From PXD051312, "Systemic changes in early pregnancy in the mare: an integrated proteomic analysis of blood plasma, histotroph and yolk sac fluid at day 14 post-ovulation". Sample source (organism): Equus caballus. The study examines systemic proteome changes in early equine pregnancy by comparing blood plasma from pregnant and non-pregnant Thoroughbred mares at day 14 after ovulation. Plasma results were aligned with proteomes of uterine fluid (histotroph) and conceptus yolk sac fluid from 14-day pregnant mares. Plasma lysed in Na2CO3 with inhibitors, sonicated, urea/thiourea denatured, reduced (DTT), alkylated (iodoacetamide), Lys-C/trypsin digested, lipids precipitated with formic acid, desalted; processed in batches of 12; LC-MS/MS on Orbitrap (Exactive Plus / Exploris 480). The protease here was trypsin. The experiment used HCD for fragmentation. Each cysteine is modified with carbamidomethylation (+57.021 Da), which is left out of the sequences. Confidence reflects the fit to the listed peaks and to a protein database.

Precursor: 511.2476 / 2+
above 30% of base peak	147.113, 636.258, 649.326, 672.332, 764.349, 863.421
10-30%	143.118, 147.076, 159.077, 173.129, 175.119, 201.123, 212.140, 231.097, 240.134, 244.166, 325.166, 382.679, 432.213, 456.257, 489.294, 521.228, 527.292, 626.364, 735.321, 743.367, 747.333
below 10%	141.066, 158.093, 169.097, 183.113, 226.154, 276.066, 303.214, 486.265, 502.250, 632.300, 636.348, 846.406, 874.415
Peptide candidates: {"GTVDCWRK": 0.99}
Formula: C43H68N14O13S
Precursor error: -0.4 ppm
Matched intensity: 54%
Stretches of unproven order: G1-T2
Peak annotations: y1 = 147.113 | y2 = 303.214 | y3 = 489.294 | y4 = 649.326 | y4^2+ = 325.166 | y5 = 764.349 | y5^2+ = 382.679 | y6 = 863.421 | y6^2+ = 432.213 | b2 = 159.077 | y4-NH3 = 632.300 | b2-H2O = 141.066 | b3-H2O = 240.134 | internal-TV-CO = 173.129 | internal-TV-H2O = 183.113 | internal-TV = 201.123 | internal-DC = 276.066
Another precursor seems to contribute: RLTDADAMK, 2+, precursor 510.76. Ions: b4 = 486.265 | b6 = 672.332 | b7 = 743.367 | b8 = 874.415